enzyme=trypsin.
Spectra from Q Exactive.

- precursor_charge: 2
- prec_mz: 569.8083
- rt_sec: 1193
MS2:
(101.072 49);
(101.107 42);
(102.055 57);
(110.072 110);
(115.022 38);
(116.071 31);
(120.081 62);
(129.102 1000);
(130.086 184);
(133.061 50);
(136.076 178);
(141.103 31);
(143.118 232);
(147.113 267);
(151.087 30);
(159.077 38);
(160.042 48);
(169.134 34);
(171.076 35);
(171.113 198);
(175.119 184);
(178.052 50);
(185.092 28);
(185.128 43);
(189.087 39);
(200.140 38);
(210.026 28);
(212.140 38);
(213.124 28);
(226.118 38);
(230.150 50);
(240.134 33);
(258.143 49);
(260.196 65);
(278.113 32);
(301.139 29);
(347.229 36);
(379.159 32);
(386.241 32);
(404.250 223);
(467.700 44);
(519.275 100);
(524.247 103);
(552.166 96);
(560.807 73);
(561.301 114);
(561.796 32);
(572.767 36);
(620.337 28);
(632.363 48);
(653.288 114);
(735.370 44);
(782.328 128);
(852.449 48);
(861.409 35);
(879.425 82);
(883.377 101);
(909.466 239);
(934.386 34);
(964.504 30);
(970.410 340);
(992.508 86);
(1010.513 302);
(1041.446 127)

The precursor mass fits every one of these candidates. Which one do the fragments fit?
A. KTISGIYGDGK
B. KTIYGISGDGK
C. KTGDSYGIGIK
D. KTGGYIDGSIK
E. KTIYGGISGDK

Candidate D. Matches (b and y ions) = 5 for A, 5 for B, 8 for C, 14 for D and 7 for E.

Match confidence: 99%
Peaks accounted for: a1 (101.107), y1-H2O (129.102), y1-NH3 (130.086), Imm-Y (136.076), y1 (147.113), b2-H2O (212.140), b2-NH3 (213.124), b2 (230.150), int. GSI-H2O (240.134), int. GSI (258.143), y2 (260.196), int. GGY (278.113), y3 (347.229), int. TGGY (379.159), y4-H2O (386.241), y4 (404.250), y5 (519.275), p-H2O++ (560.807), p-NH3++ (561.301), b6 (620.337), y6 (632.363), b7 (735.370), y8 (852.449), b9-H2O (861.409), b9 (879.425), y9 (909.466), a10 (964.504), b10 (992.508), y10 (1010.513)